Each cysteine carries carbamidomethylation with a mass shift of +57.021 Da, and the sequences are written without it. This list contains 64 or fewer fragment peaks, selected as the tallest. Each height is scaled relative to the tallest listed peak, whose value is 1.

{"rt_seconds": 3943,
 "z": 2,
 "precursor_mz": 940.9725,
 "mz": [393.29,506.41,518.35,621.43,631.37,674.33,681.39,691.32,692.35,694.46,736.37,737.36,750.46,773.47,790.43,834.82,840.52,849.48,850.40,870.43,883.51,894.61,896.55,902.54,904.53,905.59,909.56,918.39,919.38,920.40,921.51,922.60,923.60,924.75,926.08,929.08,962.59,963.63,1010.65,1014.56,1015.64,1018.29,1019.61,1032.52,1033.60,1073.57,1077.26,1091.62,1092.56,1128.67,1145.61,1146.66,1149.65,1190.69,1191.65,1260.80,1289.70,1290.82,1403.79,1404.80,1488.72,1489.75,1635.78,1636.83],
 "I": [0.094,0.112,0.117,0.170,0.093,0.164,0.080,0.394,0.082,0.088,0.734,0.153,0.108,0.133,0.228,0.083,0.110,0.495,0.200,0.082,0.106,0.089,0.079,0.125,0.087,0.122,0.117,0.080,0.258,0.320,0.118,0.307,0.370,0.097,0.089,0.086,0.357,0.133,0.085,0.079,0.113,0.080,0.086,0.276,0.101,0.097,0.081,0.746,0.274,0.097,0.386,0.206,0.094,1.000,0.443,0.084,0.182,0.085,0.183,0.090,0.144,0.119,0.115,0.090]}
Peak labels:
| m/z | ion |
|---|---|
| 393.29 | y3 +FAR |
| 506.41 | y4 +L |
| 621.43 | y5 +D |
| 736.37 | y6 +D |
| 849.48 | y7 +L |
| 962.59 | y8 +L |
| 1091.62 | y9 +E |
| 1190.69 | y10 +V |
| 1289.70 | y11 +V |
| 1403.79 | y12 +N |
| 883.51 | y15^2+ +SFQ |
| 691.32 | b6 |
| 790.43 | b7 +V |
| 919.38 | b8 +E |
| 1032.52 | b9 +L |
| 1145.61 | b10 +L |
| 1488.72 | b13 +DDL |
| 1635.78 | b14 +F |
| 1073.57 | y9-18 |
| 674.33 | b6-17 |
| 773.47 | b7-17 |
| 1014.56 | b9-18 |
| 1128.67 | b10-17 |
| 692.35 | b6 13C |
| 737.36 | y6 13C |
| 850.40 | y7 13C |
| 963.63 | y8 13C |
| 1033.60 | b9 13C |
| 1092.56 | y9 13C |
| 1146.66 | b10 13C |
| 1191.65 | y10 13C |
| 1290.82 | y11 13C |
| 1404.80 | y12 13C |
| 1489.75 | b13 13C |
| 1636.83 | b14 13C |
Top hit: DSFQNVVELLDDLFAR
Probability: 0.99
Also possible: none close
Precursor mass error: -0.6 ppm
Bonds covered: 12 of 15
From protein: magnesium chelatase (CHLRE_11g477625v5, A0A2K3D8F4)
Taxon: Chlamydomonas reinhardtii
Neutral mass: 1879.930 Da

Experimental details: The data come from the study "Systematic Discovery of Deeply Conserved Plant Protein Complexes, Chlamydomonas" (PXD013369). The material is from Chlamydomonas reinhardtii. Digestion was done with trypsin. Dissociation method: CID. Fragment tolerance: 0.5 m/z.